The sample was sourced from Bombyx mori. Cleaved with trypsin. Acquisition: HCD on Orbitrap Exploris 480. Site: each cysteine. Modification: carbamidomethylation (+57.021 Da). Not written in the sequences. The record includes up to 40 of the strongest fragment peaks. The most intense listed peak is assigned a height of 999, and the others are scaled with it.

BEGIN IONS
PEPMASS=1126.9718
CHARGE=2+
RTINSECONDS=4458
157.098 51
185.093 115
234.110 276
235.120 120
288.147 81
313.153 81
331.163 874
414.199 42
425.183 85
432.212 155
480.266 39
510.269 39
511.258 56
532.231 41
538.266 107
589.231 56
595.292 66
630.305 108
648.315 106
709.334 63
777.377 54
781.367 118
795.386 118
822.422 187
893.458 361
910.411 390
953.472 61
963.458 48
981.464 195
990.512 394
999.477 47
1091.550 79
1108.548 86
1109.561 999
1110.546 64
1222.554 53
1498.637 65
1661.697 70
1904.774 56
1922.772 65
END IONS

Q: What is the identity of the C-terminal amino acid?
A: It is glutamine (Q).

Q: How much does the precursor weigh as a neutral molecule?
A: A neutral mass of 2251.929 Da follows from (m/z − 1.00728) × 2.

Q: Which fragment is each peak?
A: 234.110 [y2+] | 331.163 [y3+] | 432.212 [y4+] | 425.183 [b4+] | 538.266 [b5+] | 595.292 [b6+] | 781.367 [b7+] | 910.411 [b8+] | 1222.554 [b11+] | 1498.637 [b13+] | 1661.697 [b14+] | 1922.772 [b16+] | 313.153 [y3-H2O+] | 414.199 [y4-H2O+] | 1904.774 [b16-H2O+] | 510.269 [a5+] | 157.098 [PS-CO internal] | 185.093 [PS internal] | 589.231 [PTNM[Oxidation]E internal]

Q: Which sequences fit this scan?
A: TGEHIGWEPTNM[Oxidation]EYCTPSQ - 98%

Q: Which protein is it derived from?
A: Angiotensin-converting enzyme (BmAcer, Q9NDS8), residues 610 to 628.

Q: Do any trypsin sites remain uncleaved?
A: None.

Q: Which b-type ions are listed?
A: b4, b5, b6, b7, b8, b11, b13, b14 and b16.